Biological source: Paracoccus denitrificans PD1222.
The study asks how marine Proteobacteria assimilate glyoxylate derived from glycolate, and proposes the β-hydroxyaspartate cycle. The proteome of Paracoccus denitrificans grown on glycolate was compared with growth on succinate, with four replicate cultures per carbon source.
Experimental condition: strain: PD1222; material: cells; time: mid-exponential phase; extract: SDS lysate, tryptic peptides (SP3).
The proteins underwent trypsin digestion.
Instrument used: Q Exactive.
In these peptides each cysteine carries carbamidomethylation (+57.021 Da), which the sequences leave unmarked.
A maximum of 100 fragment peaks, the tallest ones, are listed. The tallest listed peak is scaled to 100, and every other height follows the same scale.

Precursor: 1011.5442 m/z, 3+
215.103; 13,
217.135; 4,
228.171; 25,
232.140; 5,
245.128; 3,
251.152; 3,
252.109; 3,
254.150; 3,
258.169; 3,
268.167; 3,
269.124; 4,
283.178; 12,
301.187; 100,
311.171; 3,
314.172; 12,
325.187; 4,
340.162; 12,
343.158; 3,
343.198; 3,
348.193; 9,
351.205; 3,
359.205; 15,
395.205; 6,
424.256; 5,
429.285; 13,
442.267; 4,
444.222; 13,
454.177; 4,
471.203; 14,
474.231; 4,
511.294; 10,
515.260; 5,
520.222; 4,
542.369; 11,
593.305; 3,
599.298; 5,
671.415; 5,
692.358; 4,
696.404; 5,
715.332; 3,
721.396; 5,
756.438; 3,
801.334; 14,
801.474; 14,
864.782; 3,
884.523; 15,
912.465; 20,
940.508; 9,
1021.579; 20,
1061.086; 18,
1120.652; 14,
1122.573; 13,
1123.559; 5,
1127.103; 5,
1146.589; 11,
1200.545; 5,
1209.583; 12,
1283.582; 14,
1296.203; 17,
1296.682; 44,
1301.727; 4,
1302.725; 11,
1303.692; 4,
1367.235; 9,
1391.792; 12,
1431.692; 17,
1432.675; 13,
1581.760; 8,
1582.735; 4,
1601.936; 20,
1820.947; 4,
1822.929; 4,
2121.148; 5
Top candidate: VDVKPGNAMPFSGMPIGTIVHNVELKPGK [probable, 90%]
Modifications: none | Formula: C136H222N36O38S2 | Calculated mass: 3031.5987 Da | Precursor mass error: +4.0 ppm | Cleavages seen: 13 of 28 | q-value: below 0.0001 | Organism: Paracoccus denitrificans | Order not fixed by the main ion series: V1-D2, P5-M9, P10-M14, P15-I16, G17-I19, N22-V23, P27-K29
Labelled peaks:
301.187	y_3+
429.285	y_4+
542.369	y_5+
671.415	y_6+
884.523	y_8+
1021.579	y_9+
511.294	y_9++
1120.652	y_10+
1391.792	y_13+
696.404	y_13++
1601.936	y_15+
801.474	y_15++
2121.148	y_20+
1061.086	y_20++
215.103	b_2+
314.172	b_3+
442.267	b_4+
912.465	b_9+
1431.692	b_14+
283.178	y_3-H2O+
424.256	b_4-H2O+
1123.559	b_22-NH3++
217.135	internal PF-CO
228.171	internal VK
245.128	internal PF
252.109	internal HN
268.167	internal PIG
269.124	internal PGN
340.162	internal PGNA
343.198	internal DVK
471.203	internal PGNAM
520.222	internal PFSGM